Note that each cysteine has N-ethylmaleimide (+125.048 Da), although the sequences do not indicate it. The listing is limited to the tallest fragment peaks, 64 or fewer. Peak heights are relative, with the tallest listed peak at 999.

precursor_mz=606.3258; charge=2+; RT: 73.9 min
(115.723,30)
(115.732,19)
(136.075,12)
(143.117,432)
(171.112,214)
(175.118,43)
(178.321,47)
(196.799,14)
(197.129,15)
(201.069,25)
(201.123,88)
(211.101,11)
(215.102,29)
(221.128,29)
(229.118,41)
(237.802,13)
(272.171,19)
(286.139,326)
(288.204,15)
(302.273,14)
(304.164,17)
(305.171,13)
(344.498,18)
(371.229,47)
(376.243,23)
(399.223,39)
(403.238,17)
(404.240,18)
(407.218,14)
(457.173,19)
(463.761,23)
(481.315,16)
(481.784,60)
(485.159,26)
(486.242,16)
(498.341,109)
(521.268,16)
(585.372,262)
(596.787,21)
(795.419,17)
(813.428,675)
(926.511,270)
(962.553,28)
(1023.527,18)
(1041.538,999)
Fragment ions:
  175.118 y1
  288.204 y2
  498.341 y4
  585.372 y5
  813.428 y6
  407.218 y6++
  926.511 y7
  463.761 y7++
  1041.538 y8
  521.268 y8++
  171.112 b2
  286.139 b3
  399.223 b4
  481.315 y4-NH3
  795.419 y6-H2O
  1023.527 y8-H2O
  143.117 a2
  371.229 a4
  201.123 internal DL-CO
  215.102 internal VD
  229.118 internal DL
  457.173 internal DLC
Sequences that fit:
  AVDLCSPLIR: 99%
Chemical formula: C53H90N14O16S
Calculated monoisotopic mass: 1210.6380 Da
Mass error: -0.8 ppm
Residues whose order the peaks leave open: A1-V2, P7-L8

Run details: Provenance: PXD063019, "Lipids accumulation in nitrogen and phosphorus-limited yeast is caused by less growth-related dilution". The study's record names Yarrowia lipolytica and Rhodotorula toruloides. Sample details: strain: IFO0880; material: cells; method: label-free data-dependent acquisition, Orbitrap Fusion Lumos. Cleaved with trypsin. Fragmentation type: HCD.